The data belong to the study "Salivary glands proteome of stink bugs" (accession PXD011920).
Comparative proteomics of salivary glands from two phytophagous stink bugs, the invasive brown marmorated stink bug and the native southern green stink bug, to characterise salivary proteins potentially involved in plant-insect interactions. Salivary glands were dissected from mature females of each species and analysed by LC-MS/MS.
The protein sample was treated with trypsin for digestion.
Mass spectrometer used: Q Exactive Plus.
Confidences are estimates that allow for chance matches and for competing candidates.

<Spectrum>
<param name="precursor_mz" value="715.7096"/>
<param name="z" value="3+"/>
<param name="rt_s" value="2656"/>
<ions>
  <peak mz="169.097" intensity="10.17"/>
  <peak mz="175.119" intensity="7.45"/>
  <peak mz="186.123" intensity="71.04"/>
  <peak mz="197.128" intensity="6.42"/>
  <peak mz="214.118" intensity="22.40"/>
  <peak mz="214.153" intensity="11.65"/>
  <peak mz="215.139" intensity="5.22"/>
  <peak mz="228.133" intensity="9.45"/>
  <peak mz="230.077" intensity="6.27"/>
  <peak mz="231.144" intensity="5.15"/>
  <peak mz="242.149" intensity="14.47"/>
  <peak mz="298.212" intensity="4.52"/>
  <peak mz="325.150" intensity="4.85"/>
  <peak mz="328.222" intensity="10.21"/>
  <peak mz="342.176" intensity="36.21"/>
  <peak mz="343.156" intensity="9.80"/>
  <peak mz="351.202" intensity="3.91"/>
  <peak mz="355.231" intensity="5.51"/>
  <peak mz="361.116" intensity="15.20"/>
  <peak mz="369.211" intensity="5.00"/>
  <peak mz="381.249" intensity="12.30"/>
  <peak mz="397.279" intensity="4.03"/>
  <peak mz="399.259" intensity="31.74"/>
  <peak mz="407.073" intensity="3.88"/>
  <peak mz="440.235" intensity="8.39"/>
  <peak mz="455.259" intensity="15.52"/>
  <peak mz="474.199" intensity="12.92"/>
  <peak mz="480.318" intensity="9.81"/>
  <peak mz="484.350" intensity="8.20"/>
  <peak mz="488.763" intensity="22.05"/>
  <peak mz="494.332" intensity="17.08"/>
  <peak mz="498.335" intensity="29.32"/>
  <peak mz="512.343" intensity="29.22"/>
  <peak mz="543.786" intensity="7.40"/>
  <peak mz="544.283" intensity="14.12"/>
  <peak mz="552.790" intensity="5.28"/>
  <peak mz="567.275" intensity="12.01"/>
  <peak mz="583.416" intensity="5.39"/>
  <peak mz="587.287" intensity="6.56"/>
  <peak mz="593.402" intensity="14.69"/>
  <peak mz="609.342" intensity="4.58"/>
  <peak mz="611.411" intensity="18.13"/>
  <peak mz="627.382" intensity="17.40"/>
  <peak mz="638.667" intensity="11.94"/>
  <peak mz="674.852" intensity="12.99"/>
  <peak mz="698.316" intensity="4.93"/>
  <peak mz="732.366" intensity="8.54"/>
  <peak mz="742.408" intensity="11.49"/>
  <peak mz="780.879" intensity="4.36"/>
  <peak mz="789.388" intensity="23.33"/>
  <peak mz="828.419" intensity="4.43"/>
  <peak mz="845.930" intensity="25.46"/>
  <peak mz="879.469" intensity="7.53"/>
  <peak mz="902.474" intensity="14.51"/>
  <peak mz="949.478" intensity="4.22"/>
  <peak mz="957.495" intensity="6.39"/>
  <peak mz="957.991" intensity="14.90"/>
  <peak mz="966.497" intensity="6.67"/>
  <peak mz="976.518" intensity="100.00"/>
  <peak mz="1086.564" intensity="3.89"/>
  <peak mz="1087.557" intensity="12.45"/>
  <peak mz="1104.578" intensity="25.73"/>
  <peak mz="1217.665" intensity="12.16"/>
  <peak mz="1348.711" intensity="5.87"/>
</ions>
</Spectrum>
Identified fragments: y1 +R (175.119) | y4 +PIL (498.335) | y5 +E (627.382) | y6 +D (742.408) | y7 +H (879.469) | y7^2 (440.235) | y8 +P (976.518) | y8^2 (488.763) | y9 +Q (1104.578) | y9^2 (552.790) | y10 +I (1217.665) | y11 +M (1348.711) | y11^2 (674.852) | y12^2 +D (732.366) | y13^2 +N (789.388) | y14^2 +L (845.930) | y15^2 +L (902.474) | y16^2 +Q (966.497) | b2 +NV (214.118) | b3 +Q (342.176) | b4 +L (455.259) | y9-18 (1086.564) | y9-17 (1087.557) | y9-18^2 (543.786) | y9-17^2 (544.283) | y13-17^2 (780.879) | y16-18^2 (957.495) | y16-17^2 (957.991) | b3-17 (325.150) | a2 (186.123) | internal QL-28 (214.153) | internal VQ (228.133) | internal ND (230.077) | internal QL (242.149) | internal QLL (355.231) | internal NDM (361.116) | internal LNDM (474.199)
Top candidate: NVQLLNDMIQPHDEPILR
Conf.: confident
Calculated monoisotopic mass: 2144.1048 Da | Matched intensity: 71% | Backbone bonds with an ion: 14 of 17 | Precursor neutral mass: 2144.107 Da | Residues the ladder does not order: N1-V2, P15-L17